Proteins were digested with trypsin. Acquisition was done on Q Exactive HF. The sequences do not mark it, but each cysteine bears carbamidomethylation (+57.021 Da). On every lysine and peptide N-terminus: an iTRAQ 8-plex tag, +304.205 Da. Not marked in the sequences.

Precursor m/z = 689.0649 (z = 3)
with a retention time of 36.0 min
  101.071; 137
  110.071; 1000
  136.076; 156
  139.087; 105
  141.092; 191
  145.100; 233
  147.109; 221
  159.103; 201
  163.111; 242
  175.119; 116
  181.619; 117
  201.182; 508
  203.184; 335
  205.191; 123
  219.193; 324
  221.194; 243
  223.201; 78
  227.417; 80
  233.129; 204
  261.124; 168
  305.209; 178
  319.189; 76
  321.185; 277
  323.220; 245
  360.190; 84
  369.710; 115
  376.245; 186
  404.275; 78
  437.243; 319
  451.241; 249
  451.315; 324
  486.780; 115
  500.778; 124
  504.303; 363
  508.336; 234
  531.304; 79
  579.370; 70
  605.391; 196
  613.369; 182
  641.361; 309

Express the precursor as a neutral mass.
2064.173 Da, obtained as 3 × (m/z − 1.00728).

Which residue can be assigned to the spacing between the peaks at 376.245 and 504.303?
The difference is 128.058, which corresponds to glutamine (Q), residue mass 128.059.

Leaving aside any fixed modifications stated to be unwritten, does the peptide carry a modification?
No, there is none to report.

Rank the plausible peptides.
- AQHPYVLTADTLK, probability 0.99

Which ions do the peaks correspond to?
immonium Q	101.071
immonium H	110.071
immonium Y	136.076
whole tag	305.209
b3++	321.185
internal PYV	360.190
b4++	369.710
b1	376.245
b5++	451.241
y1	451.315
b6++	500.778
b2	504.303
a3	613.369
b3	641.361

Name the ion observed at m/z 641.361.
The ion b3 accounts for m/z 641.361: the first 3 residues (AQH), charge 1+.